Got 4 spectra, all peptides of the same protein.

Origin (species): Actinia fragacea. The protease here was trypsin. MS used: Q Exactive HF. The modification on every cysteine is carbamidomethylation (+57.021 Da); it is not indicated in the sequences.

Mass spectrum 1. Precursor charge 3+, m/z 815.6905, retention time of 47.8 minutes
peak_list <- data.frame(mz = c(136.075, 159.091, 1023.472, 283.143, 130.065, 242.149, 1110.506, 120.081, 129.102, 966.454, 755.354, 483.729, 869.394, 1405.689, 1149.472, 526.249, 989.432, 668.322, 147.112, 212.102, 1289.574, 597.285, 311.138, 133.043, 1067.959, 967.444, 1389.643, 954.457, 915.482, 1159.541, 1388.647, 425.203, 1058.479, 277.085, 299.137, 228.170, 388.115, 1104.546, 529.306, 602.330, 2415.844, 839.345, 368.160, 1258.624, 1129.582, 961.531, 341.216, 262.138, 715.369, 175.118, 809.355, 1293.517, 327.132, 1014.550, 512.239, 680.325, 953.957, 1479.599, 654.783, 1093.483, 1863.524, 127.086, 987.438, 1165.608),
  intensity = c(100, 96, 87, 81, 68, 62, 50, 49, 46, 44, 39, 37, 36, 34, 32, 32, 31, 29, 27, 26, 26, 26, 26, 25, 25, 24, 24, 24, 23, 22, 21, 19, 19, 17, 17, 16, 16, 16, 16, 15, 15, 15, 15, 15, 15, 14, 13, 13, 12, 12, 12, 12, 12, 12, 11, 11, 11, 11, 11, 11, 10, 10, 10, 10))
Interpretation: YFGIQHGGECWSGPNSAATYDK [0.99]
Annotated peaks: y1 = 147.11, y2 = 262.14, y3 = 425.20, y4 = 526.25, y5 = 597.29, y6 = 668.32, y7 = 755.35, y8 = 869.39, y9 = 966.45, y9++ = 483.73, y10 = 1023.47, y10++ = 512.24, y11 = 1110.51, y20++ = 1067.96, b2 = 311.14, b3 = 368.16, b9 = 989.43, b10 = 1149.47, b13 = 1479.60, y1-H2O = 129.10, y11-NH3 = 1093.48, a2 = 283.14, PN internal = 212.10, IQ internal = 242.15, PNS internal = 299.14, immonium F = 120.08, immonium C(cam) = 133.04, immonium Y = 136.08, immonium W = 159.09

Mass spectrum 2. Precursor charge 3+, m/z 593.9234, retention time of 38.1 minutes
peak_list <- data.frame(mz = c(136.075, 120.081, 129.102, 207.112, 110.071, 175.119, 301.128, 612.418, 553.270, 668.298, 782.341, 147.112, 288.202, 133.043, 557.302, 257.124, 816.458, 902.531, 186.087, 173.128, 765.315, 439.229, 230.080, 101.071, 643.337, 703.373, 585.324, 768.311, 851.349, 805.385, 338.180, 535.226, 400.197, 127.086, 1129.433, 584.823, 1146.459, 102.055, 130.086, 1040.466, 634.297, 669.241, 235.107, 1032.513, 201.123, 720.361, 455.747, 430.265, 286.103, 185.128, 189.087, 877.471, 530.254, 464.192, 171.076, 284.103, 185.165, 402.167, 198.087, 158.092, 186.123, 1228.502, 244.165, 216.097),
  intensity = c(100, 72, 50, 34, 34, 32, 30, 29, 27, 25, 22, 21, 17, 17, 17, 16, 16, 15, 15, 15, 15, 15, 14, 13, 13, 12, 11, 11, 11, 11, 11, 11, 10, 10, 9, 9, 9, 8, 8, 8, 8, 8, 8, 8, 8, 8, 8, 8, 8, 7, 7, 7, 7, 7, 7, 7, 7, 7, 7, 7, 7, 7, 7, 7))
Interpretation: AYYHVGCFNDNTYR [0.99]
Annotated peaks: y1 = 175.12, y2 = 338.18, y3 = 439.23, y4 = 553.27, y5 = 668.30, y6 = 782.34, y9 = 1146.46, b2 = 235.11, b4 = 535.23, b5 = 634.30, b7 = 851.35, y1-NH3 = 158.09, y6-NH3 = 765.32, y9-NH3 = 1129.43, y10-NH3 = 1228.50, a2 = 207.11, NT-H2O internal = 198.09, NT internal = 216.10, YH internal = 301.13, YHV internal = 400.20, YYH internal = 464.19, immonium H = 110.07, immonium F = 120.08, immonium C(cam) = 133.04, immonium Y = 136.08

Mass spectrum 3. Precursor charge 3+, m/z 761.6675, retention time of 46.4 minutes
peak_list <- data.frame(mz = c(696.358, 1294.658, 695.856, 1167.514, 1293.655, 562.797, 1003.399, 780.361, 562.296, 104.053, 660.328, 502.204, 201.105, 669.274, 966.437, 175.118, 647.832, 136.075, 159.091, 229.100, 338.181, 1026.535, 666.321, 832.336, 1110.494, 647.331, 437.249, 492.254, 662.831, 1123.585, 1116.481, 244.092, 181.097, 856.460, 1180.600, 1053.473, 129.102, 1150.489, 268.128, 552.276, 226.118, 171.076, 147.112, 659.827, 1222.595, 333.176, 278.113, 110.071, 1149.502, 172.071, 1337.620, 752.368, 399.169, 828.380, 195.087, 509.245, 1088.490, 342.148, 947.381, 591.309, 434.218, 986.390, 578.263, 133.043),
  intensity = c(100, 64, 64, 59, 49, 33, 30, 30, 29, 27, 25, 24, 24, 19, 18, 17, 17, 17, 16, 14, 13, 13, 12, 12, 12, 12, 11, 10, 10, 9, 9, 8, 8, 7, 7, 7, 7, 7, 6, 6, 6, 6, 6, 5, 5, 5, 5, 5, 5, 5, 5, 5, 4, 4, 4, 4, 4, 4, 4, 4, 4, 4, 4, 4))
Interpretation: HGVGTGCYNGLGGSWNNDVYR [0.90]
Annotated peaks: y1 = 175.12, y2 = 338.18, y3 = 437.25, y4 = 552.28, y5 = 666.32, y6 = 780.36, y7 = 966.44, y8 = 1053.47, y9 = 1110.49, y10 = 1167.51, y12 = 1337.62, b2 = 195.09, b6 = 509.25, b7 = 669.27, b8 = 832.34, b10 = 1003.40, b10++ = 502.20, b11 = 1116.48, y4-NH3++ = 268.13, y10-H2O = 1149.50, y10-NH3 = 1150.49, b5-H2O = 434.22, a11 = 1088.49, immonium H = 110.07, immonium C(cam) = 133.04, immonium Y = 136.08, immonium W = 159.09

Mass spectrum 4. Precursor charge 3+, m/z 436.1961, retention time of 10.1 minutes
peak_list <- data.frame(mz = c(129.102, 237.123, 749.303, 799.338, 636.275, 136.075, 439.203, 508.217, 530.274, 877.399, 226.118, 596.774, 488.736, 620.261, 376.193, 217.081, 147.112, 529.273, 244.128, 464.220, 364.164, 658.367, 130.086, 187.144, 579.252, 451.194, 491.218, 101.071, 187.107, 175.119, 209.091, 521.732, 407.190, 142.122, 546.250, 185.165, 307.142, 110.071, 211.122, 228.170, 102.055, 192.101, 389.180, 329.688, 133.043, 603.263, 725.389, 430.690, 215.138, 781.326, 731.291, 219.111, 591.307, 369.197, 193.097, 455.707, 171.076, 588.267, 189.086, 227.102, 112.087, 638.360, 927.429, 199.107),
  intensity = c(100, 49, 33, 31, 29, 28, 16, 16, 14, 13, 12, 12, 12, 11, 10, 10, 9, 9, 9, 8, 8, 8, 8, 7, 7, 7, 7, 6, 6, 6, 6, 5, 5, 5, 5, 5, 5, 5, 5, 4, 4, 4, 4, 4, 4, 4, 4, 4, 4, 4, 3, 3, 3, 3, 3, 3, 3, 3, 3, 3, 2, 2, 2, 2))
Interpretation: TYDKYGAGSGCK [0.99]
Annotated peaks: y1 = 147.11, y2 = 307.14, y3 = 364.16, y4 = 451.19, y5 = 508.22, y6 = 579.25, y7 = 636.28, y8 = 799.34, y9 = 927.43, y9++ = 464.22, y10++ = 521.73, y11++ = 603.26, y1-H2O = 129.10, y1-NH3 = 130.09, y8-H2O = 781.33, y9-NH3++ = 455.71, a2 = 237.12, YDK internal = 407.19, immonium C(cam) = 133.04, immonium Y = 136.08
Probable co-eluting peptide: ITDVKEEDSNR, charge 3, m/z 435.88; its peaks: y1 = 175.12, b2 = 215.14, y3 = 376.19, y4 = 491.22, y5 = 620.26, y6 = 749.30, y7 = 877.40

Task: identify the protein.
Uncharacterized protein LOC116302554 (LOC116302554, A0A6P8IME2, Actinia tenebrosa).

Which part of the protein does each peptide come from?
AYYHVGCFNDNTYR (112-125), TYDKYGAGSGCK (350-361), YFGIQHGGECWSGPNSAATYDK (425-446), HGVGTGCYNGLGGSWNNDVYR (447-467).

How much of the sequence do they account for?
69 of 645 residues; coverage 11%.